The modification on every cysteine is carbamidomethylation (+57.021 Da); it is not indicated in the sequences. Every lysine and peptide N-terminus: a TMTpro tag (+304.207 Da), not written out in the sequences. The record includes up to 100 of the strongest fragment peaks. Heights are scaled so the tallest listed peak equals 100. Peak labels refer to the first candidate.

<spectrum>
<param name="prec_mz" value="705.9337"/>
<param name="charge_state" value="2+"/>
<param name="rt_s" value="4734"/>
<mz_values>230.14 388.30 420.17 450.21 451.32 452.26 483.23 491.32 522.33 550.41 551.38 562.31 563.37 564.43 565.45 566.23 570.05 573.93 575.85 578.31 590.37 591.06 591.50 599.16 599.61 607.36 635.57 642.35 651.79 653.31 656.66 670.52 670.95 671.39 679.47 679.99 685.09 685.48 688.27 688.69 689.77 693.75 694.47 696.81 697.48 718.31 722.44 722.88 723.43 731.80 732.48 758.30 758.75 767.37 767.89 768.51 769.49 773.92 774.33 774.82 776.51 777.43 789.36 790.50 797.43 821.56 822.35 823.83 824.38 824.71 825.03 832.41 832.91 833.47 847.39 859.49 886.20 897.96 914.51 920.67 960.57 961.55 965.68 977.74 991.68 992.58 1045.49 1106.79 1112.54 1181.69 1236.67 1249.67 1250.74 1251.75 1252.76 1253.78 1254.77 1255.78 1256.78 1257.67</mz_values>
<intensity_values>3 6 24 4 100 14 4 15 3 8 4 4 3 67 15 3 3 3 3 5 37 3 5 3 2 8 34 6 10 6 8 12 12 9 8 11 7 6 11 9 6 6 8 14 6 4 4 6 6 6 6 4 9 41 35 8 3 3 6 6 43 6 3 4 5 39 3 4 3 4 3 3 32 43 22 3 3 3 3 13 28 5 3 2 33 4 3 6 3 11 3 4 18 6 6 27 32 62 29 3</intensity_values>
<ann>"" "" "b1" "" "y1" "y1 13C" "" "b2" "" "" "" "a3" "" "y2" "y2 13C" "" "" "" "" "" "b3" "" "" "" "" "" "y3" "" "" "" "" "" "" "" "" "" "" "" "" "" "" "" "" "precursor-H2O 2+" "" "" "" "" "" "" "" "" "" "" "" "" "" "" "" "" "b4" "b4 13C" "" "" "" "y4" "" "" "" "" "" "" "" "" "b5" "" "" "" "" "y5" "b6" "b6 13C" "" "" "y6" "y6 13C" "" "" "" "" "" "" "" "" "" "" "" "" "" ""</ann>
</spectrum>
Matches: {"DAVWALK": 0.99}
Mods: only the fixed ones; Molecular formula: C54[13C]14H109N11[15N]4O16; Monoisotopic mass: 1409.8528 Da; Precursor error: +0.0 ppm; Share of listed intensity explained: 43%; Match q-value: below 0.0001; Protein: 4-alpha-glucanotransferase (KY5_2788c, A0A291Q8G0); Protein positions: 267-273; Taxon: Streptomyces formicae; Stretches of unproven order: none

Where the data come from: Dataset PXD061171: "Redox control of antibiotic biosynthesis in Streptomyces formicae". This one is from Streptomyces formicae. Enzyme: trypsin. These are CID spectra acquired on Orbitrap Eclipse. Fragment m/z values are accurate only to about 0.5.